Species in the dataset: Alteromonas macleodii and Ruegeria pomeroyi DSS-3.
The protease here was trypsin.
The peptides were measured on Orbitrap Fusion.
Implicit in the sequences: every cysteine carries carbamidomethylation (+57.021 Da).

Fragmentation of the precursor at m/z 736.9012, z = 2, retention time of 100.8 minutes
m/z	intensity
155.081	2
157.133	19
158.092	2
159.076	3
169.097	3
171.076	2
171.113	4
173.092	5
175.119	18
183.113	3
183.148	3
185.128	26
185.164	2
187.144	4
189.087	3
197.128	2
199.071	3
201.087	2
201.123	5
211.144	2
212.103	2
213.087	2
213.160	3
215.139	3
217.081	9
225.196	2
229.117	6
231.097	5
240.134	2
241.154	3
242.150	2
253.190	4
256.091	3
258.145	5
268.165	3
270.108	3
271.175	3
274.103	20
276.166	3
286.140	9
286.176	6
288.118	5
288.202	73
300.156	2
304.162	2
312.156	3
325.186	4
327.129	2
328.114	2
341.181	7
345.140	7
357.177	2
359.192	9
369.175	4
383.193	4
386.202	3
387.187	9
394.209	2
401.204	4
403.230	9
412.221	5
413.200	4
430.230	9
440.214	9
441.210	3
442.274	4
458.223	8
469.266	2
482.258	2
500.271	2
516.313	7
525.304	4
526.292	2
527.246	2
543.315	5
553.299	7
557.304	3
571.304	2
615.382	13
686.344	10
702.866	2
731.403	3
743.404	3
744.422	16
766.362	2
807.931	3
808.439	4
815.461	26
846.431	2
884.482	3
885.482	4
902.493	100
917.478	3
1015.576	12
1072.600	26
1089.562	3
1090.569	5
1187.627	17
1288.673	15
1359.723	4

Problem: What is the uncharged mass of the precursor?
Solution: The calculation (m/z − 1.00728) × 2 returns 1471.788 Da.

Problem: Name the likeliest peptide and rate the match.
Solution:
1) LATDGISAEVIDLR (almost certain)

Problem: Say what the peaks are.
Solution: y8 at 902.493; y2 at 288.202; b2 at 185.128; y10 at 1072.600; y7 at 815.461; int TDG at 274.103; a2 at 157.133; y1 at 175.119; y11 at 1187.627; y6 at 744.422; y12 at 1288.673; y5 at 615.382; y9 at 1015.576; y3 at 403.230; int TD at 217.081; a5 at 430.230; int TDGI at 387.187; b5-H2O at 440.214; int DGI at 286.140; b5 at 458.223; y4 at 516.313; int ATDG at 345.140; b6-H2O at 553.299; int EV at 229.117; b3 at 286.176; int ATD at 288.118; a6 at 543.315; int GIS at 258.145; int IS at 201.123; int AT at 173.092; int GI at 171.113; b4 at 401.204; b4-H2O at 383.193; int TD-H2O at 199.071; b3-H2O at 268.165; int ATD-H2O at 270.108; int IS-H2O at 183.113; int TDG-H2O at 256.091; int SA at 159.076; y8-H2O at 884.482; int VI at 213.160; y2-NH3 at 271.175; y3-NH3 at 386.202; int TD-CO at 189.087; int GIS-H2O at 240.134; y1-NH3 at 158.092; int AE at 201.087; int VI-CO at 185.164; b6 at 571.304; int AT-H2O at 155.081; int AEV at 300.156

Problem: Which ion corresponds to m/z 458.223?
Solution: m/z 458.223 is b5: the first 5 residues (LATDG), charge 1+.

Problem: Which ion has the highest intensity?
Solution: Peak m/z 902.493 -> y8: the last 8 residues (SAEVIDLR), charge 1+.